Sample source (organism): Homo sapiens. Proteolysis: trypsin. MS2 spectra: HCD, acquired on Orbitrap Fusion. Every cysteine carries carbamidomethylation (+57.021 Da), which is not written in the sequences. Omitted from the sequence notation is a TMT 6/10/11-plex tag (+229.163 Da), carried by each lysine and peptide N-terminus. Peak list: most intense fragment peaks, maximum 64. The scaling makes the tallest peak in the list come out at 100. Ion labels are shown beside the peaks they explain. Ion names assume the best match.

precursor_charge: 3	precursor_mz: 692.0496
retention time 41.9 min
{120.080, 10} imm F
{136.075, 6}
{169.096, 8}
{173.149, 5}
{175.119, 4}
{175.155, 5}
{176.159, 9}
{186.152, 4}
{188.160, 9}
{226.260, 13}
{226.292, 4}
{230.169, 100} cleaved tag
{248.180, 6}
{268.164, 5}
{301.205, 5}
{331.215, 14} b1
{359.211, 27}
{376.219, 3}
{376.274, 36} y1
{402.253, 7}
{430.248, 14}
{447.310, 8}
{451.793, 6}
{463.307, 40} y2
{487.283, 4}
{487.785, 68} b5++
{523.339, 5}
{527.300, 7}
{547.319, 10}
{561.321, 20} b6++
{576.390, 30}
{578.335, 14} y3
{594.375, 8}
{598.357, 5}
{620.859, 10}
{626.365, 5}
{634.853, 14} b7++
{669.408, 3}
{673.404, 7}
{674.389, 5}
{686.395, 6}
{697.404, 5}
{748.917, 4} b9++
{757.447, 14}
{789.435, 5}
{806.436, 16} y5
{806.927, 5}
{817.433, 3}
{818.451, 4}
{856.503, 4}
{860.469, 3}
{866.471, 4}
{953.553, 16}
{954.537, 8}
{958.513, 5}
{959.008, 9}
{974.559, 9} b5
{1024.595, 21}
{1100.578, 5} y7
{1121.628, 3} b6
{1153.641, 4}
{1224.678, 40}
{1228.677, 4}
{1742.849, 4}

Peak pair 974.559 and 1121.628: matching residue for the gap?
A residue mass of 147.068, that of phenylalanine (F), matches the observed gap of 147.069.

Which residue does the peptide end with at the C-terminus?
Lysine, written K.

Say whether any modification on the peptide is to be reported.
None.

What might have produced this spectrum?
TKGNDFFIDDSK [0.99]

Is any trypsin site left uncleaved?
1: after K2.

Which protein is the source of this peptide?
Nucleosome-remodeling factor subunit BPTF (BPTF, Q12830), residues 1334 to 1345.

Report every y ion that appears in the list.
y1, y2, y3, y5 and y7.